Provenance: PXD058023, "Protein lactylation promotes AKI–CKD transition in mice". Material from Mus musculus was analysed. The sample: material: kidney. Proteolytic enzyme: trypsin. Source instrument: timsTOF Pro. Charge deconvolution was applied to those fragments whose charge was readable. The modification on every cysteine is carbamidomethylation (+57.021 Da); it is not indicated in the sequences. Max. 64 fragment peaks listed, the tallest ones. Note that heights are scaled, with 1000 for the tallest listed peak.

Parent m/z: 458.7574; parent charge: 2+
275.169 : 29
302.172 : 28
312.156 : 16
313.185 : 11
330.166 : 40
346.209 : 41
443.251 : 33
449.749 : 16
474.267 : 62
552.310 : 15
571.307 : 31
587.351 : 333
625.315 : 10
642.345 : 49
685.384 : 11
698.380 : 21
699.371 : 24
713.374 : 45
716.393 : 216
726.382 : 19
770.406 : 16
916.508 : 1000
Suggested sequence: K[Lactyl]ELQAAGK 0.75; else another sequence or form 0.25
Fragment assignments:
- 275.17: y3
- 302.17: a2
- 312.16: b2-H2O
- 313.19: LQA internal
- 330.17: b2
- 346.21: y4
- 443.25: b3
- 449.75: precursor-H2O++
- 474.27: y5
- 571.31: b4
- 587.35: y6
- 625.32: b5-NH3
- 642.35: b5
- 698.38: y7-H2O
- 699.37: y7-NH3
- 716.39: y7
- 770.41: b7
- 916.51: precursor